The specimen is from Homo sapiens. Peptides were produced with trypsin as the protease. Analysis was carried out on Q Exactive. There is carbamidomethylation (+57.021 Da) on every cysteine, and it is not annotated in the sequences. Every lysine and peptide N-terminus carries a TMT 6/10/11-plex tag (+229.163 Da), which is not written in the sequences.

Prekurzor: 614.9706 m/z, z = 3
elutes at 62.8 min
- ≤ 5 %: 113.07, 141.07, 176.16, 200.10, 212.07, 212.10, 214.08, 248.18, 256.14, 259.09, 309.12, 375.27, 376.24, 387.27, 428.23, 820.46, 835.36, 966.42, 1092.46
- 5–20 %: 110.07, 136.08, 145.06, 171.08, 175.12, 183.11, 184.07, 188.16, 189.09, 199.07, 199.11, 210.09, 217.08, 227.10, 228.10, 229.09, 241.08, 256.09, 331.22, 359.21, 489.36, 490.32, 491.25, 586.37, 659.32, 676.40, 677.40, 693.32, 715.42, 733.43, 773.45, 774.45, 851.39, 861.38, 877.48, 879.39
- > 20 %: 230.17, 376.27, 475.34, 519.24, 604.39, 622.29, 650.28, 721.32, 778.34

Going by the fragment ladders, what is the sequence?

The precursor ion (m/z 614.9706, charge 3+) has a neutral mass of 1841.890 Da.

From the C-terminus, the y series, with water plus one proton (19.018) as its origin:
y1 376.27: +357.25 = K(+229.16)
y2 475.34: +99.07 = V
y3 604.39: +129.05 = E
y4 733.43: +129.04 = E
y5 820.46: +87.03 = S
y6 877.48: +57.02 = G
From: last y ion; to: whole peptide (MH+); difference: 965.42 = residues not identified by this step

Series: b; read from: N-terminus; start: a proton (1.007):
b1 359.21: +358.20 = E with the terminal +229.16
b2 519.24: +160.03 = C(+57.02)
b3 650.28: +131.04 = M
b4 721.32: +71.04 = A
b5 778.34: +57.02 = G
b6 879.39: +101.05 = T
b7 966.42: +87.03 = S

The matched sequence, ECMAGTSGSEEVK, has a theoretical mass of 1841.890 Da.

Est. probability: 0.99
Peak annotations: int(SG) = 145.06, int(TS-H2O) = 171.08, int(TS) = 189.09, int(SE-H2O) = 199.07, int(SE) = 217.08, cleaved tag = 230.17, int(EE-H2O) = 241.08, int(EE) = 259.09, a1 = 331.22, b1 = 359.21, y1 = 376.27, y2 = 475.34, a2 = 491.25, b2 = 519.24, y3-H2O = 586.37, y3 = 604.39, a3 = 622.29, b3 = 650.28, a4 = 693.32, y4-H2O = 715.42, b4 = 721.32, y4 = 733.43, b5 = 778.34, y5 = 820.46, a6 = 851.39, b6-H2O = 861.38, y6 = 877.48, b6 = 879.39, b7 = 966.42, b9-H2O = 1092.46